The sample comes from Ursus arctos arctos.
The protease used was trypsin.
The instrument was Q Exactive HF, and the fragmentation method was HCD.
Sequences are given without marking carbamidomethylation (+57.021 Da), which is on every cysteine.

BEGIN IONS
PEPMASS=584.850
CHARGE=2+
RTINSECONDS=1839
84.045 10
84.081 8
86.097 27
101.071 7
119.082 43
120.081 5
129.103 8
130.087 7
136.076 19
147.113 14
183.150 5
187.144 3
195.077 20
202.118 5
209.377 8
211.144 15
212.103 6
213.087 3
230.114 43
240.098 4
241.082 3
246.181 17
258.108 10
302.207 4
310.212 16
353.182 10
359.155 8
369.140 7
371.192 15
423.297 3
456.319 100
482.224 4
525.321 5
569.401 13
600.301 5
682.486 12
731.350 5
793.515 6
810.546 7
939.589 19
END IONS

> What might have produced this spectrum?
TQEQLIPLVK - 99%

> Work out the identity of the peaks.
84.045,Imm-E-H2O
84.081,Imm-K-NH3
86.097,Imm-L/I
101.071,Imm-Q
129.103,y1-H2O
130.087,y1-NH3
147.113,y1
183.150,internal-IP-CO
202.118,a2
211.144,internal-IP
212.103,b2-H2O
213.087,b2-NH3
230.114,b2
240.098,internal-QE-H2O
246.181,y2
258.108,internal-QE
310.212,internal-PLV
353.182,internal-EQL-H2O
359.155,b3
371.192,internal-EQL
423.297,internal-IPLV
456.319,y4
525.321,y9-H2O++
569.401,y5
600.301,b5
682.486,y6
793.515,y7-NH3
810.546,y7
939.589,y8

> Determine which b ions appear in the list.
b2, b3 and b5.

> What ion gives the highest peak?
That peak, m/z 456.319, is y4: the last 4 residues (PLVK), charge 1+.

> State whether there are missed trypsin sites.
Count: 0.

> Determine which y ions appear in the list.
y1, y2, y4, y5, y6, y7 and y8.